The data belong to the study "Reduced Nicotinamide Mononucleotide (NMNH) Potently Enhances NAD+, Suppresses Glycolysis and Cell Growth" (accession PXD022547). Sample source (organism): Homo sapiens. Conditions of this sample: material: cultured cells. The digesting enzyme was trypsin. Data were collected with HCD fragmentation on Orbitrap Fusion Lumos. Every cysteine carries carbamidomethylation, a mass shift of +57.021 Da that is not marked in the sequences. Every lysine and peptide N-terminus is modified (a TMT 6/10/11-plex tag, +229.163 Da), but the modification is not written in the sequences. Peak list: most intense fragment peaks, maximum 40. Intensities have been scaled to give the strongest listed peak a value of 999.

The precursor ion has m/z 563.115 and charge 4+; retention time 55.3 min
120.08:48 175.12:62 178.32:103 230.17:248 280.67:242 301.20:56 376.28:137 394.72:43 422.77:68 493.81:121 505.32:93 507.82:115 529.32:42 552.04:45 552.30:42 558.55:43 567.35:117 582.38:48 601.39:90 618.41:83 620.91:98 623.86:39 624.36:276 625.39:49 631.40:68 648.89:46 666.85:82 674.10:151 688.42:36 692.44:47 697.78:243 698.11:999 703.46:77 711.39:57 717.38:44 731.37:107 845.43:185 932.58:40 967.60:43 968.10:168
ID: GAKEGIILFKEK - 99%
Modified residues: only the fixed ones; Theoretical neutral mass: 2248.4330 Da; Explained intensity: 23%; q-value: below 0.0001; Precursor neutral mass: 2248.431 Da; Order taken from the database: G1-E4, G5-I6, F9-K10
Assigned peaks: 120.08: Imm-F; 230.17: cleaved tag; 376.28: y1; 422.77: b4++; 505.32: y2; 507.82: b6++; 582.38: b10+++; 618.41: y6++; 620.91: b8++; 625.39: b11+++; 703.46: y8++